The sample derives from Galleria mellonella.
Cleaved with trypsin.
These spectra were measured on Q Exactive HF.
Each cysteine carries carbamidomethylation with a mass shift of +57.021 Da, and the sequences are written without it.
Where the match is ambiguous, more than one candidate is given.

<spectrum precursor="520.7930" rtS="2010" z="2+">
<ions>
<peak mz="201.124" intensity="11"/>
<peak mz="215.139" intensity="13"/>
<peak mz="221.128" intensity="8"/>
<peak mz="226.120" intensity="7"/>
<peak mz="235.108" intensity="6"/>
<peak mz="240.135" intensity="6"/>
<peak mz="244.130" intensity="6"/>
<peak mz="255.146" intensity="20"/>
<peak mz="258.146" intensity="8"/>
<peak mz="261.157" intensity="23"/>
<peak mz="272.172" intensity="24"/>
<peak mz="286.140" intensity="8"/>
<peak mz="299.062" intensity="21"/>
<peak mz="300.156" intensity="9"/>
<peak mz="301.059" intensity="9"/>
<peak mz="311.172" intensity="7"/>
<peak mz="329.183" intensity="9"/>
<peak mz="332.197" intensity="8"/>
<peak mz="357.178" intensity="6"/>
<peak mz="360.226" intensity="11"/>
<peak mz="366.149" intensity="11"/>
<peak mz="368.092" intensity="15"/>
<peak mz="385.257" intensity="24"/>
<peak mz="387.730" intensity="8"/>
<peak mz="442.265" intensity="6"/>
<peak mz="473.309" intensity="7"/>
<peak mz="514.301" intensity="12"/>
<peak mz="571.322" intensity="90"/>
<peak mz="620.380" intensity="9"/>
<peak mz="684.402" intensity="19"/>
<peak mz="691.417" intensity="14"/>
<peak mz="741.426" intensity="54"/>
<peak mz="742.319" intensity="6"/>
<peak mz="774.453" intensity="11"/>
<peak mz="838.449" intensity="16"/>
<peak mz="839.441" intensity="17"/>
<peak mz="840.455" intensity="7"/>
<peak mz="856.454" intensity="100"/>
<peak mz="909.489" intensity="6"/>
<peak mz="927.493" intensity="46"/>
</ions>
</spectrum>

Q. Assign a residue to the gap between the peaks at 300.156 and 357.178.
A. A gap of 57.022 fits glycine (G), residue mass 57.021.

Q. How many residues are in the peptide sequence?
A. 10 amino acid residues.

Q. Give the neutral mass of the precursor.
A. 1039.571 Da, where the mass equals 2 times (m/z − 1.00728).

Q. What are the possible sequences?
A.
* LAN[Deamidated]GLGEIPR (99%)

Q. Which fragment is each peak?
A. 272.172 y2 | 385.257 y3 | 514.301 y4 | 571.322 y5 | 684.402 y6 | 741.426 y7 | 856.454 y8 | 927.493 y9 | 300.156 b3 | 357.178 b4 | 255.146 y2-NH3 | 838.449 y8-H2O | 909.489 y9-H2O | 329.183 a4 | 286.140 int. N[Deamidated]GL

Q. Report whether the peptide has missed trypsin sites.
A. It has none.

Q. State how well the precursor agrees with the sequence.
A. That is an error of +5.0 ppm, since the calculated m/z is 520.7904.

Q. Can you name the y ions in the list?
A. y2, y3, y4, y5, y6, y7, y8 and y9.

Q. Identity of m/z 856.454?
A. mz=856.454; ion=y8; description=the last 8 residues (NGLGEIPR), charge 1+